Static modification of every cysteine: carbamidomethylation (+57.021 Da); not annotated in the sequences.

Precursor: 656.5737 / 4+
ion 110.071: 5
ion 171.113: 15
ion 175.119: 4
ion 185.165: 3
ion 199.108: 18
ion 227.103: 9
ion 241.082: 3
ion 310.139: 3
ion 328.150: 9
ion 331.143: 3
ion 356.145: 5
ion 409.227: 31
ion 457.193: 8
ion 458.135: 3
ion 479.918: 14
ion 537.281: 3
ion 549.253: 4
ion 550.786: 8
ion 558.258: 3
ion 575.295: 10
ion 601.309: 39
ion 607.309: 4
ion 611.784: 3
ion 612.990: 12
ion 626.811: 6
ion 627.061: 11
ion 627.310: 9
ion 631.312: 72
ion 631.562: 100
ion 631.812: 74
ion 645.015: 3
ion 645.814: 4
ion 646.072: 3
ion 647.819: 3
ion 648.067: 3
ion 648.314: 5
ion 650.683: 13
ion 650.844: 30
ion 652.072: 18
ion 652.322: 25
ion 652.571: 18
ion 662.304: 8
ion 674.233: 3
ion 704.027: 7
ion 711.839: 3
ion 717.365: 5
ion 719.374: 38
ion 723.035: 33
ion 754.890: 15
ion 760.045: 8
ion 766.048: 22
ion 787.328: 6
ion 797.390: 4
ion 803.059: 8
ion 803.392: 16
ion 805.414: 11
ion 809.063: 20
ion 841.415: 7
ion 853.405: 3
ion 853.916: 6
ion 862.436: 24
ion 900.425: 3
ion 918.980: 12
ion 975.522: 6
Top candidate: TPEEGCLLNTAHVTGPEARCAALR
How sure: 99%
Not ruled out: none in contention
Modifications: only the fixed ones
Share of listed intensity explained: 87%
Bond coverage: 16 of 23
Neutral mass: 2622.266 Da
Ion assignments:
ion 110.071: 5 "immonium H"
ion 171.113: 15 "a2"
ion 175.119: 4 "y1"
ion 185.165: 3 "unassigned"
ion 199.108: 18 "b2"
ion 227.103: 9 "internal PE"
ion 241.082: 3 "unassigned"
ion 310.139: 3 "b3-H2O"
ion 328.150: 9 "b3"
ion 331.143: 3 "internal GCL"
ion 356.145: 5 "internal PEE"
ion 409.227: 31 "y7^2"
ion 457.193: 8 "b4"
ion 458.135: 3 "unassigned"
ion 479.918: 14 "y13^3"
ion 537.281: 3 "y15^3"
ion 549.253: 4 "unassigned"
ion 550.786: 8 "y10^2"
ion 558.258: 3 "unassigned"
ion 575.295: 10 "y16^3"
ion 601.309: 39 "y11^2"
ion 607.309: 4 "unassigned"
ion 611.784: 3 "unassigned"
ion 612.990: 12 "y17^3"
ion 626.811: 6 "unassigned"
ion 627.061: 11 "unassigned"
ion 627.310: 9 "unassigned"
ion 631.312: 72 "y23^4"
ion 631.562: 100 "y23^4 iso1"
ion 631.812: 74 "y23^4 iso2"
ion 645.015: 3 "unassigned"
ion 645.814: 4 "unassigned"
ion 646.072: 3 "unassigned"
ion 647.819: 3 "unassigned"
ion 648.067: 3 "unassigned"
ion 648.314: 5 "unassigned"
ion 650.683: 13 "y18^3"
ion 650.844: 30 "y12^2"
ion 652.072: 18 "parent-H2O^4"
ion 652.322: 25 "parent-NH3^4"
ion 652.571: 18 "parent-NH3^4 iso1"
ion 662.304: 8 "b12^2"
ion 674.233: 3 "unassigned"
ion 704.027: 7 "y19^3"
ion 711.839: 3 "b13^2"
ion 717.365: 5 "unassigned"
ion 719.374: 38 "y13^2"
ion 723.035: 33 "y20^3"
ion 754.890: 15 "y14^2"
ion 760.045: 8 "unassigned"
ion 766.048: 22 "y21^3"
ion 787.328: 6 "b7"
ion 797.390: 4 "unassigned"
ion 803.059: 8 "unassigned"
ion 803.392: 16 "unassigned"
ion 805.414: 11 "y15^2"
ion 809.063: 20 "y22^3"
ion 841.415: 7 "y23^3"
ion 853.405: 3 "unassigned"
ion 853.916: 6 "y16-NH3^2"
ion 862.436: 24 "y16^2"
ion 900.425: 3 "unassigned"
ion 918.980: 12 "y17^2"
ion 975.522: 6 "y18^2"

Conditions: Fragmented by HCD. The peptides are synthetic standards.